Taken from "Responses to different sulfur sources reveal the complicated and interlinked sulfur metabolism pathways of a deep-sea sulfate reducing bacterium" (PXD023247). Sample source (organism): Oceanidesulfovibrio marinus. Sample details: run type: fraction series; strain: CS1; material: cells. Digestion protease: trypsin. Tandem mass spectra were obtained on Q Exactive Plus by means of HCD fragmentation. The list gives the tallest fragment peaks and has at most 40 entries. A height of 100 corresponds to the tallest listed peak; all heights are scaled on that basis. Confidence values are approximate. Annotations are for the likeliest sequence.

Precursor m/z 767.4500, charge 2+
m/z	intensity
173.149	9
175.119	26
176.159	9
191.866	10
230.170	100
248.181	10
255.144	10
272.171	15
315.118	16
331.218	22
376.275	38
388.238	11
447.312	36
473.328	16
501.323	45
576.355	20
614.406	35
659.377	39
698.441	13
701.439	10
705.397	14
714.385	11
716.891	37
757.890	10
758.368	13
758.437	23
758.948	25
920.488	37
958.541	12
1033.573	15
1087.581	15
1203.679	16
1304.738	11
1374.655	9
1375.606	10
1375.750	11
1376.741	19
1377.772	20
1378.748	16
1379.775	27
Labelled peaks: y1 +K[TMT6plex] 376.275, y2 +A 447.312, y3 +E 576.355, y4 +E 705.397, y6 +SQ 920.488, y7 +I 1033.573, y9 +GL 1203.679, b1 +[TMT6plex]-T 331.218, b2 +G 388.238, b3 +L 501.323, b4 +I 614.406, b5 +S 701.439, b7 +QE 958.541, b8 +E 1087.581, a3 473.328, prec-H2O++ 758.437, tag ion 230.170
Assignment: [TMT6plex]-TGLISQEEAK[TMT6plex]
Confidence in the match: almost certain
Competing matches: n/a
Theoretical neutral mass: 1532.8816 Da; Share of listed intensity explained: 55%; Precursor neutral mass: 1532.885 Da; Order not fixed by the main ion series: none